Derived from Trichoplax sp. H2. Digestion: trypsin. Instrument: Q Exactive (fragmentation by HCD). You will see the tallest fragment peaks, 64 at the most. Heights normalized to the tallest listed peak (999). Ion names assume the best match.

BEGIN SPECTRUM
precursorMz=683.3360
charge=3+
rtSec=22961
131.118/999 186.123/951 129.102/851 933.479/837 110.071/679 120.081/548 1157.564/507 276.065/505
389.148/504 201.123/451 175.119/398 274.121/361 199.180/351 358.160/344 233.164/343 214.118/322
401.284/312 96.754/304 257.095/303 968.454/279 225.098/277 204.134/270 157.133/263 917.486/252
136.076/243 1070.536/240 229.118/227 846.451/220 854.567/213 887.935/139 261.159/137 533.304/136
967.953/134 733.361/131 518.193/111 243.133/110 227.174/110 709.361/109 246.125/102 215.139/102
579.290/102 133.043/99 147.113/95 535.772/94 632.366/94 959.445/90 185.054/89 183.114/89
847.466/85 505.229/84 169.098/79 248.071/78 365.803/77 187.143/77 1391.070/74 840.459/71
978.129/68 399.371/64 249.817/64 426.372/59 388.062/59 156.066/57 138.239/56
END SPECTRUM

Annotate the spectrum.
110.071 [immonium H] | 120.081 [immonium F] | 133.043 [immonium C(cam)] | 175.119 [y1] | 246.125 [a2] | 274.121 [b2] | 358.160 [internal DLE] | 389.148 [b3] | 401.284 [y3] | 505.229 [internal DLEF] | 518.193 [internal C[Carbamidomethyl]DLE] | 535.772 [y9^2] | 579.290 [y10^2] | 709.361 [y12^2] | 733.361 [y6] | 846.451 [y7] | 887.935 [y15^2] | 933.479 [y8] | 959.445 [y16-NH3^2] | 967.953 [y16^2] | 968.454 [y16^2 isotope] | 1070.536 [y9] | 1157.564 [y10]

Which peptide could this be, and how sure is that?
#1 IC[Carbamidomethyl]DLEFISHSLGC[Carbamidomethyl]DIIR (99%)

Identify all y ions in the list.
y1, y3, y6, y7, y8, y9, y10, y12, y15 and y16.

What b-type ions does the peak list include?
b2 and b3.

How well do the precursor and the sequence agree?
The m/z should be 683.3362 in theory, so the error is -0.2 ppm.

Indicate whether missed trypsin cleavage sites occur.
None present.